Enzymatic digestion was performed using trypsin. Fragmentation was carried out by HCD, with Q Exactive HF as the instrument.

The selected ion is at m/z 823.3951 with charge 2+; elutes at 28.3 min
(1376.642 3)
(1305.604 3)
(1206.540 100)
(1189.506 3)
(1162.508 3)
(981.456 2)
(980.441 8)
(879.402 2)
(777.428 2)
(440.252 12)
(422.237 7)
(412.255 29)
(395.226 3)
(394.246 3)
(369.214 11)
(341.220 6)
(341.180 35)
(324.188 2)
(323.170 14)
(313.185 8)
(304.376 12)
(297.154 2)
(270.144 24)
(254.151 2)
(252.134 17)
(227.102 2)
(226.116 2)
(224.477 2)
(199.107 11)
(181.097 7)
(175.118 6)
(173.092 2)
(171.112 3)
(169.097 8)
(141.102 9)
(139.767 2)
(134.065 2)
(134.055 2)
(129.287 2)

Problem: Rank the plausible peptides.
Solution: APTAVPETTYYNYR
Confidence: 0.99

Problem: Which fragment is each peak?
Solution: 175.118 -> y1 | 879.402 -> y6 | 980.441 -> y7 | 1206.540 -> y9 | 1305.604 -> y10 | 1376.642 -> y11 | 169.097 -> b2 | 270.144 -> b3 | 341.180 -> b4 | 440.252 -> b5 | 1189.506 -> y9-17 | 252.134 -> b3-18 | 323.170 -> b4-18 | 422.237 -> b5-18 | 141.102 -> a2 | 313.185 -> a4 | 412.255 -> a5 | 171.112 -> int AV | 173.092 -> int TA | 181.097 -> int PT-18 | 199.107 -> int PT | 227.102 -> int PE | 369.214 -> int PTAV